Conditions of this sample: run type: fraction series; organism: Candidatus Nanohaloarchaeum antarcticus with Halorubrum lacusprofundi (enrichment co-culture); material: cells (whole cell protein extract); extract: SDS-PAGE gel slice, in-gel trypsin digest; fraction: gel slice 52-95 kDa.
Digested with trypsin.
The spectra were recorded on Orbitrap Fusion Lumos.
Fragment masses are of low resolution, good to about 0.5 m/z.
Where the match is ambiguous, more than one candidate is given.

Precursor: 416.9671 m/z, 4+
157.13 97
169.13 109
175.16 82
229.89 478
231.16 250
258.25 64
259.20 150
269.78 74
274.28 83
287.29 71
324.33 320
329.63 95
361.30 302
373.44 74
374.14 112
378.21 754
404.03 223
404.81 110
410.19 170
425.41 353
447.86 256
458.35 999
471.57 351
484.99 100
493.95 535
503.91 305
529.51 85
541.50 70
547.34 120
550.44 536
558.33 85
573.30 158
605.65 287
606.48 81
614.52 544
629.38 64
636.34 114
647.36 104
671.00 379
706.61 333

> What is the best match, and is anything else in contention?
GVPAIQLHSDSGDRGR, high, 99%

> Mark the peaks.
y1 175.16
y6 647.36
y6^2 324.33
y8^2 425.41
y9^2 493.95
y9^3 329.63
y10^2 550.44
y11^2 614.52
y12^2 671.00
y12^3 447.86
y13^2 706.61
y13^3 471.57
y14^3 503.91
b2 157.13
y6-H2O 629.38
y10-H2O^2 541.50
y11^3 or a5 410.19